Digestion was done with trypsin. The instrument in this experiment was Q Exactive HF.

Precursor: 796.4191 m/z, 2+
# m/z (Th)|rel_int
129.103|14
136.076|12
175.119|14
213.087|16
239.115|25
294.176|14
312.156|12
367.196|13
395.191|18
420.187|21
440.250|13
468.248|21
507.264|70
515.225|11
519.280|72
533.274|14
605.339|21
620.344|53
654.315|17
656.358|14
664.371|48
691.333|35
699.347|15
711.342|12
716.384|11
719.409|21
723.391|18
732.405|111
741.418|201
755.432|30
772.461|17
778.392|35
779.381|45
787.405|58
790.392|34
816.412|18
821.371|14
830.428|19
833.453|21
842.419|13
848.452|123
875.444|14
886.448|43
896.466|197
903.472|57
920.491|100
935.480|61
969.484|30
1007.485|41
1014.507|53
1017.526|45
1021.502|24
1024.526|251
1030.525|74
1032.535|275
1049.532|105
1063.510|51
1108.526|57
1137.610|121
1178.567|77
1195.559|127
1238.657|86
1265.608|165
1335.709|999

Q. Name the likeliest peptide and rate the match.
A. QQPTLQYQVYAPR
Reliability: 99%
Runners-up: none in contention

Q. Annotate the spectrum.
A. 175.12 y1; 605.34 y5; 896.47 y7; 1024.53 y8; 1137.61 y9; 1238.66 y10; 1335.71 y11; 239.12 b2-H2O; 969.48 b8-H2O; 787.41 precursor-H2O++; 420.19 int QYQ; 440.25 int QPTL; 533.27 int LQYQ; 136.08 Y immonium

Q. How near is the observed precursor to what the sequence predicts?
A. Expected m/z 796.4150; deviation +5.2 ppm.